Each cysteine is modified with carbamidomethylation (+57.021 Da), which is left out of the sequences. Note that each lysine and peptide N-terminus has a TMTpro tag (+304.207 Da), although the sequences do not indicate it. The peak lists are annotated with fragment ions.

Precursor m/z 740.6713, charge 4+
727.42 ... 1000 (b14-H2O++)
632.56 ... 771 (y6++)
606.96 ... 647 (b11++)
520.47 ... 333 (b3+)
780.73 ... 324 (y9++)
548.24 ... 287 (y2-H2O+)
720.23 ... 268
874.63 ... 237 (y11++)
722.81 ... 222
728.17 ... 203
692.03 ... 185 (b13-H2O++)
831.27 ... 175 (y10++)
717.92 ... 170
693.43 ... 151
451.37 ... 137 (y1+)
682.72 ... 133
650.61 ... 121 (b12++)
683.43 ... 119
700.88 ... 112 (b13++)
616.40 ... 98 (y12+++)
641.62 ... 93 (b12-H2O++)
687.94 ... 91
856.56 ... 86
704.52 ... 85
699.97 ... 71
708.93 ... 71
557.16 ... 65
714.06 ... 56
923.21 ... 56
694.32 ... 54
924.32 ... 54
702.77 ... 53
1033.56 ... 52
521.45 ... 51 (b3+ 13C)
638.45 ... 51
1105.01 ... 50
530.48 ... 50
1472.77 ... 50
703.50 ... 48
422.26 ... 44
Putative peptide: SGAPPPSGSAVSTAPQPKPADK - strong
Calculated monoisotopic mass: 2958.6596 Da; Precursor error: -1.2 ppm; Matched intensity: 66%; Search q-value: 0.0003; Species: Homo sapiens; Order taken from the database: S1-A3, P4-A10, A14-Q16, P17-D21

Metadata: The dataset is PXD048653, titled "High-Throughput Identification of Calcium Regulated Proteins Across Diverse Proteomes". The sample material stems from Homo sapiens. The sample: strain: HEK293T; material: cell lysate, soluble fraction after heating; treatment: thermal gradient 42-62 °C (PISA); fraction: 3. Peptides were produced with trypsin as the protease. Instrument: Orbitrap Eclipse (fragmentation by CID). The fragment scans are low resolution (about ±0.5 m/z).